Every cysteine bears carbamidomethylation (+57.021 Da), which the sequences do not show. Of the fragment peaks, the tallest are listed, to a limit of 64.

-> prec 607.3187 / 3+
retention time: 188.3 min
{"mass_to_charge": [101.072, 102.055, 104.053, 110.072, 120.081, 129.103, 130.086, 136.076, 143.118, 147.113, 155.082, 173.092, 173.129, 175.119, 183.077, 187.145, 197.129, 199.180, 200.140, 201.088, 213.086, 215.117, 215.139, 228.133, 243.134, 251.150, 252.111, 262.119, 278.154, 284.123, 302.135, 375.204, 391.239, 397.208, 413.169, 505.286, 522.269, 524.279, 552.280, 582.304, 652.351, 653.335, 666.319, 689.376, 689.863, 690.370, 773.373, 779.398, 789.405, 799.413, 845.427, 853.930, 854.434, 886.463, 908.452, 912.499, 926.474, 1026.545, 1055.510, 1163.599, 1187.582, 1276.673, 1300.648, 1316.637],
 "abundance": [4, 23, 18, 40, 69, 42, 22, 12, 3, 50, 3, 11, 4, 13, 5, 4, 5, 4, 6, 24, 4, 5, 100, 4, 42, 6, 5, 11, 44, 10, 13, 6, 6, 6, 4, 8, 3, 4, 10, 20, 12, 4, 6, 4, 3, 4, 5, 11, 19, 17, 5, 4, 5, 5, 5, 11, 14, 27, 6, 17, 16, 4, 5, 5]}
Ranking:
#1 VE[Methyl]AETLHNLFFNIMK - 0.80
What each peak is: 102.06 imm E, 104.05 imm M, 110.07 imm H, 120.08 imm F, 129.10 y1-18, 130.09 y1-17, 147.11 y1, 173.09 AE-28 internal, 183.08 AE-18 internal, 200.14 NL-28 internal, 201.09 AE internal, 215.14 a2, 228.13 NL internal, 243.13 b2, 251.15 LH internal, 252.11 HN internal, 262.12 FN internal, 278.15 y2, 284.12 AET-18 internal, 302.14 AET internal, 375.20 NLF internal, 391.24 y3, 505.29 y4, 522.27 NLFF internal, 582.30 y9^2+, 652.35 y5, 689.38 y11^2+, 789.41 y13^2+, 799.41 y6, 908.45 b8, 912.50 y7, 1026.55 y8, 1163.60 y9, 1276.67 y10

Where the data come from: For digestion, trypsin was used. The spectra were recorded on Q Exactive.